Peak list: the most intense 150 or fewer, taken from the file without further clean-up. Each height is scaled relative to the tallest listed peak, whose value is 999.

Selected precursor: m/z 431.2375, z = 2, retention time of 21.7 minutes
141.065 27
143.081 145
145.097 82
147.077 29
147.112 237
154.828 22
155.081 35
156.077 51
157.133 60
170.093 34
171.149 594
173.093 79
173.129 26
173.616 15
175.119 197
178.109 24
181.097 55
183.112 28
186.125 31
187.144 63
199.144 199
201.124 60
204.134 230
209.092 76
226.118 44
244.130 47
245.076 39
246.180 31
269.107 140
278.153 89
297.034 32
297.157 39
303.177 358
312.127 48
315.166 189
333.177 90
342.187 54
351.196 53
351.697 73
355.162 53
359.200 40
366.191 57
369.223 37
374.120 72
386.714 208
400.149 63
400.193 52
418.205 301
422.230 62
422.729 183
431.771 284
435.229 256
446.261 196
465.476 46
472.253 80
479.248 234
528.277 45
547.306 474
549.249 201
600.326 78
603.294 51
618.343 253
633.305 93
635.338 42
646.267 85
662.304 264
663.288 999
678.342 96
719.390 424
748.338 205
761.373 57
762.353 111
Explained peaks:
ion	m/z
y1	147.112
y2	204.134
y3	333.177
y4	446.261
y5	547.306
y6	618.343
y7	719.390
b2	143.081
b3	244.130
b4	315.166
y2-H2O	186.125
y7-H2O++	351.196
y8-H2O++	386.714
b3-H2O	226.118
b4-H2O	297.157
p-H2O++	422.230
p-NH3++	422.729
Best hit: AATATLEGK [99%]
Modified residues: none
Elemental formula: C36H64N10O14
Precursor mass error: +0.1 ppm
Order not fixed by the main ion series: none

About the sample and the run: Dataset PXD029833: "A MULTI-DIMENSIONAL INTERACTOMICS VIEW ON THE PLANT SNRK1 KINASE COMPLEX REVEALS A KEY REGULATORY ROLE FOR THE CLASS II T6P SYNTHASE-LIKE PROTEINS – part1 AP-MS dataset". Taxon: Arabidopsis thaliana. Digested with trypsin.